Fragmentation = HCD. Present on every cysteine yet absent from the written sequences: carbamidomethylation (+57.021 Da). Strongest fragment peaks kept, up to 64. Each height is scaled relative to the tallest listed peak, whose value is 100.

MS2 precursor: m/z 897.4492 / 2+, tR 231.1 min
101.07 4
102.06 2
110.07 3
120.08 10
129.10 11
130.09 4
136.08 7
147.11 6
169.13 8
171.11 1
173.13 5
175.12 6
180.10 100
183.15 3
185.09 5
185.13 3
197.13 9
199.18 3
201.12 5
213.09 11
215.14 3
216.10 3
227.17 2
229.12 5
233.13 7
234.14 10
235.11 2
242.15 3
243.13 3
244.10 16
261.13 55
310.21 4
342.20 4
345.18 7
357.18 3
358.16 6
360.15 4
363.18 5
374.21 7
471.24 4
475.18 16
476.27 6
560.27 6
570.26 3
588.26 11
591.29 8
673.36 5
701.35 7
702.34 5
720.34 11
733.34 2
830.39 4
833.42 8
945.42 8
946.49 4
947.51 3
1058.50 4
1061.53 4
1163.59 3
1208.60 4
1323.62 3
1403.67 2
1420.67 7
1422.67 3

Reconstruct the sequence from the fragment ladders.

The precursor, m/z 897.4492 with charge state 2+, has neutral mass 1792.884 Da.

y series (read from the C-terminus; start 19.018, water plus a proton):
y1 147.11: +128.09 = K
y2 234.14: +87.03 = S
y3 363.18: +129.04 = E
y4 476.27: +113.09 = L/I
y5 591.29: +115.02 = D
y6 720.34: +129.05 = E
y7 833.42: +113.08 = L/I
y8 946.49: +113.07 = L/I
y9 1061.53: +115.04 = D
y10 1208.60: +147.07 = F
y11 1323.62: +115.02 = D
y12 1420.67: +97.05 = P
Going from the last y ion to the whole peptide (MH+): 373.22 = residues not identified by this step

Here is the b series, read from the N-terminus and starting from a proton (1.007):
b2 261.13: +260.12 = perhaps L/I + M(+15.99), or P + Y (order unknown)
b3 374.21: +113.08 = L/I

Putting the steps together: [gap 260.12]LPDFDLLEDLESK. This is not a full sequence. L is written for L/I.

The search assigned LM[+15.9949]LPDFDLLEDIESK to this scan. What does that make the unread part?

260.12: LM[+15.9949], 260.119 by calculation
Its calculated mass is 1792.880 Da, and the precursor gives 1792.884.

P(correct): 99%
Assigned peaks:
102.06,immonium E
120.08,immonium F
129.10,y1-H2O+
130.09,y1-NH3+
147.11,y1+
197.13,b2-CH4SO+
233.13,a2+
234.14,y2+
261.13,b2+
310.21,b3-CH4SO+
342.20,DLL internal
345.18,y3-H2O+
358.16,LED internal
360.15,PDF internal
363.18,y3+
374.21,b3+
471.24,DLLE internal
475.18,PDFD internal
476.27,y4+
588.26,PDFDL internal
591.29,y5+
701.35,PDFDLL internal
720.34,y6+
833.42,y7+
946.49,y8+
1061.53,y9+
1208.60,y10+
1323.62,y11+
1403.67,y12-NH3+
1420.67,y12+